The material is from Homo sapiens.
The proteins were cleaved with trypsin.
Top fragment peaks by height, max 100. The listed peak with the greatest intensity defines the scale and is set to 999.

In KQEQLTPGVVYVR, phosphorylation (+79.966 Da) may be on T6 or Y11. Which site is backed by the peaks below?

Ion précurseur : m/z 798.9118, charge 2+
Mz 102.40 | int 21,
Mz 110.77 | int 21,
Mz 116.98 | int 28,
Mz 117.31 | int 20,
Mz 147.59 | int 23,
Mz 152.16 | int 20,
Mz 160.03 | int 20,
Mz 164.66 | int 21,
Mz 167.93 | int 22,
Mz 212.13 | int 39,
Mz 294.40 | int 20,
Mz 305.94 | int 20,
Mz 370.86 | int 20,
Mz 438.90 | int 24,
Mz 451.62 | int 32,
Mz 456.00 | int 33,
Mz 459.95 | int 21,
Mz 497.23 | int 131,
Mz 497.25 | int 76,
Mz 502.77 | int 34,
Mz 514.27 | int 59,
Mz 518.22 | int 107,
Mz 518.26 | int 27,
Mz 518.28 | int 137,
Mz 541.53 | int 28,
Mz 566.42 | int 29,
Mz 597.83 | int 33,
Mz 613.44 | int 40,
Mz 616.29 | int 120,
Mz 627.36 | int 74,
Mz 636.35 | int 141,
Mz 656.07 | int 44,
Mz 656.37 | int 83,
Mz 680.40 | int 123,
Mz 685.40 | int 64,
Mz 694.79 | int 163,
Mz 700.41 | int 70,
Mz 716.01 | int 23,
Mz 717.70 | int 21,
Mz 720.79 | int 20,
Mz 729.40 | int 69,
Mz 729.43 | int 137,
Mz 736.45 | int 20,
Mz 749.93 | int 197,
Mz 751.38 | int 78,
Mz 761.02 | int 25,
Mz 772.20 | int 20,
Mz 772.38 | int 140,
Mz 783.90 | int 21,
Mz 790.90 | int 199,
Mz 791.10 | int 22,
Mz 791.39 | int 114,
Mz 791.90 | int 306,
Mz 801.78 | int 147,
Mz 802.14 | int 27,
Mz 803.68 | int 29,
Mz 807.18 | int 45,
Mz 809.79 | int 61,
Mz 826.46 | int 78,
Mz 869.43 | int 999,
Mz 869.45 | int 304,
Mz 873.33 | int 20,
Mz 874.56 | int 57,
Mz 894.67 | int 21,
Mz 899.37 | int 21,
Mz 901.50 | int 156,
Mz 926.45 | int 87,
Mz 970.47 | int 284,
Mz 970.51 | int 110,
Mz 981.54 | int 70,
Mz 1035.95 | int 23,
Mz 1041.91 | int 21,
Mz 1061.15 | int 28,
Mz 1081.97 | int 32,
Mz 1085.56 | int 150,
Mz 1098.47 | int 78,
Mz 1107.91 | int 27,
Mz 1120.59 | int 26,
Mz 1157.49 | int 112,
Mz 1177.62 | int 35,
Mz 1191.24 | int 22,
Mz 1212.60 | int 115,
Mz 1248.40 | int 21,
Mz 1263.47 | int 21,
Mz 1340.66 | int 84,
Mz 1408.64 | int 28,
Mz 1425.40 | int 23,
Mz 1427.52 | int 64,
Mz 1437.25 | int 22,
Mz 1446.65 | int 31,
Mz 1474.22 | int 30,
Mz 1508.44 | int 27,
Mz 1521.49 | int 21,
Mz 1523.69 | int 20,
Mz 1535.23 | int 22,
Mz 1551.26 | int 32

With the modification at Y11, the peptide reads KQEQLTPGVVY[Phospho]VR. Y11 fits y4 at 616.29, y6 at 772.38 and y7 at 869.43; the alternative, T6, fails to.

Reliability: firm, 99%
Annotated peaks: y7 869.43 | y8 970.47 | prec-H3PO4^2 749.93 | y6 772.38 | b4-NH3 497.23 | y4 616.29 | y11 1340.66 | b5 627.36 | b9 981.54 | b4 514.27